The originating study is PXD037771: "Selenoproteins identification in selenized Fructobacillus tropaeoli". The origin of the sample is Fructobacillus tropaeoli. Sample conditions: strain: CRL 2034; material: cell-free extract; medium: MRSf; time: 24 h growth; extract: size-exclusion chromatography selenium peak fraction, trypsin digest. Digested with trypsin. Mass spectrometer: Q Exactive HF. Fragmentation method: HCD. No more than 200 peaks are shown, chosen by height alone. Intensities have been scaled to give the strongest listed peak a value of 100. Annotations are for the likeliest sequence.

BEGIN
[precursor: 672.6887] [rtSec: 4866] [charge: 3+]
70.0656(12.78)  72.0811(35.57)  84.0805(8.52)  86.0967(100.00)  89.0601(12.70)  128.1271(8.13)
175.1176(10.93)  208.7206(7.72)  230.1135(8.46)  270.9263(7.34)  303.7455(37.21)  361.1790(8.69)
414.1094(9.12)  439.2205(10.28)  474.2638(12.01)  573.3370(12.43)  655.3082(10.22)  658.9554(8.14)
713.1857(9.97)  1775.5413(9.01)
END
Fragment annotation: 175.1176 y1 +R, 361.1790 y3 +AD, 474.2638 y4 +I, 573.3370 y5 +V, 230.1135 int. TQ, 72.0811 imm V, 86.0967 imm L/I
First choice: LSEEGELTELITQVIADR
How sure: 0.60
Alternative assignments: another sequence or form (confidence 0.40)
Observed mass: 2015.044 Da